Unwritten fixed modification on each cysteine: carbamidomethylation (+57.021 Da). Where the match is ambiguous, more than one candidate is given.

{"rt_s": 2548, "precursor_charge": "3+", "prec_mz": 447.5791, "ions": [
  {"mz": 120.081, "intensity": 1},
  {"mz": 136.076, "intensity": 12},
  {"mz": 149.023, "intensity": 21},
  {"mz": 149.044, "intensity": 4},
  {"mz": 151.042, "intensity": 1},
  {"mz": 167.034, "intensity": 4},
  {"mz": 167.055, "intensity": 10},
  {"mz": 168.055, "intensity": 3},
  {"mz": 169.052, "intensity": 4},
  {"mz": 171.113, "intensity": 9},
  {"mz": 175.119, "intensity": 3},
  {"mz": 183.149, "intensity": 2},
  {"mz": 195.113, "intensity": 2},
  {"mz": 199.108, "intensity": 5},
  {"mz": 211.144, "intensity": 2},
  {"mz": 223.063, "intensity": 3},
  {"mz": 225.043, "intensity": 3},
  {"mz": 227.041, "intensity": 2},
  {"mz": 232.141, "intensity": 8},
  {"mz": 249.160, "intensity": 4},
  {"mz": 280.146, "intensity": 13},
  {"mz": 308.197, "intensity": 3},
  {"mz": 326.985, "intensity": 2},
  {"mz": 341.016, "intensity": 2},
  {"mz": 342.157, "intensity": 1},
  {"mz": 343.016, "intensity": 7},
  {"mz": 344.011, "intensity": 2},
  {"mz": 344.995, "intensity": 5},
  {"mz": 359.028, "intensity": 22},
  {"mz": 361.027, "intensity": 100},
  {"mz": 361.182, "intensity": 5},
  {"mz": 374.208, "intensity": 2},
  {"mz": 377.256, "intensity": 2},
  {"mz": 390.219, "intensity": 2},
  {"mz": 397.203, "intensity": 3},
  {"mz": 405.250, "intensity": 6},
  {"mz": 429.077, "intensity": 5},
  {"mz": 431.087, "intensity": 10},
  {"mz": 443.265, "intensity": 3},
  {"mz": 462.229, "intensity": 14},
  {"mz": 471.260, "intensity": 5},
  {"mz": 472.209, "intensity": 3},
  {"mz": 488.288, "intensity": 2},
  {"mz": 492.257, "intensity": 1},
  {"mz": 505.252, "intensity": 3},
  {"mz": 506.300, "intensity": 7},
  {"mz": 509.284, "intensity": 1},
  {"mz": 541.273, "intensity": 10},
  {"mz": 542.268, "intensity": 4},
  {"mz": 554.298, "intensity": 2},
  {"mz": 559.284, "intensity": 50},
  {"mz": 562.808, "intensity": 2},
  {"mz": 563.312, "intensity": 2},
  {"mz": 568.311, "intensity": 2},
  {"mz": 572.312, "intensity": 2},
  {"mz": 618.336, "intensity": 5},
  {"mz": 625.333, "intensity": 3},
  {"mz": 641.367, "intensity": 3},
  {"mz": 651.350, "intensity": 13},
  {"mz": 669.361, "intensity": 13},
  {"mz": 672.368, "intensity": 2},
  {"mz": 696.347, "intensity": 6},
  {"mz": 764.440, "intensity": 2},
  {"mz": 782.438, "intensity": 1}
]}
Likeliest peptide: TPPPLYLPTEGR
Est. probability: 0.99
Molecular formula: C62H97N15O18 | Monoisotopic mass: 1339.7136 Da | Error: +1.4 ppm | Explained intensity: 43% | Cleavages seen: 8 of 11 | From protein: Myocyte-specific enhancer factor 2B (MEF2B, Q02080) | Residues: 196-207
Identified fragments: y5 (559.28); y4 (462.23); y5++ (280.15); b6 (669.36); b6-H2O (651.35); imm Y (136.08); y5-H2O (541.27); a2 (171.11); y2 (232.14); b5 (506.30); int PPPL (405.25); b2 (199.11); int PPLY (471.26); y3 (361.18); a6 (641.37); int PPL (308.20); y1 (175.12); y10-H2O++ isotope (563.31); y10-H2O++ (562.81); int PPPLY (568.31); b7-H2O (764.44); y6 (672.37); b5-H2O (488.29); int PLY (374.21); b7 (782.44)

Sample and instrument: The analysed material came from Homo sapiens. Peptides were produced with trypsin as the protease. For these spectra the fragmentation method was HCD.